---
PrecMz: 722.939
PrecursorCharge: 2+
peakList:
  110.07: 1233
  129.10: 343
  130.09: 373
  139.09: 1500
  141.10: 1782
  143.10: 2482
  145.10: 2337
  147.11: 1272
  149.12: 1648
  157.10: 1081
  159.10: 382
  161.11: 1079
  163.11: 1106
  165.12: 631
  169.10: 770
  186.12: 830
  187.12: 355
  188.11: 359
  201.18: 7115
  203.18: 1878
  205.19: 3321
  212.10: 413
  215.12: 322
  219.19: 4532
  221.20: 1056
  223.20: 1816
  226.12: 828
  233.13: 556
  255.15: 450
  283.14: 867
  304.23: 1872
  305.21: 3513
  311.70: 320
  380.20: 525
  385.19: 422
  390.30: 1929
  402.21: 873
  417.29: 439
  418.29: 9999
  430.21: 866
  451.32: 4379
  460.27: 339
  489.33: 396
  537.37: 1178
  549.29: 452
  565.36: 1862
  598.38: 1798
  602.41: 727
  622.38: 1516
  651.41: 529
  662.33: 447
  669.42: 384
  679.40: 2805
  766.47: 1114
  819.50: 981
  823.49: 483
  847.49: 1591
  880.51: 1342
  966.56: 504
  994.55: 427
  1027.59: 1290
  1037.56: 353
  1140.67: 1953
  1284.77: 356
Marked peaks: 212.10: internal-GGP | 226.12: internal-GPA | 283.14: internal-GGPA | 305.21: whole tag | 390.30: a1 | 418.29: b1 | 451.32: y1 | 537.37: a2 | 565.36: b2 | 598.38: y2 | 622.38: b3 | 651.41: y3-H2O | 669.42: y3 | 679.40: b4 | 766.47: y4 | 819.50: a6 | 823.49: y5 | 847.49: b6 | 880.51: y6 | 966.56: a7 | 994.55: b7 | 1027.59: y7
Plausible peptides:
  (itraq8)-LFGGPAFK(itraq8), secure, 99%
Mods: an iTRAQ 8-plex tag on the N-terminus and an iTRAQ 8-plex tag on K8; Molecular formula: C56[13C]14H109N15[15N]2O15; Theoretical neutral mass: 1443.8699 Da; Share of listed intensity explained: 44%; Bonds covered: 7 of 7; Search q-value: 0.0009; Protein: Glutathione reductase (Gsr_2, B7FZC3); Taxon: Phaeodactylum tricornutum

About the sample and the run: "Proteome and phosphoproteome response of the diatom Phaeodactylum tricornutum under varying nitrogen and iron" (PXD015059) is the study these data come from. Source organism: Phaeodactylum tricornutum. Proteolysis was carried out with trypsin. The instrument in this experiment was LTQ Orbitrap Velos.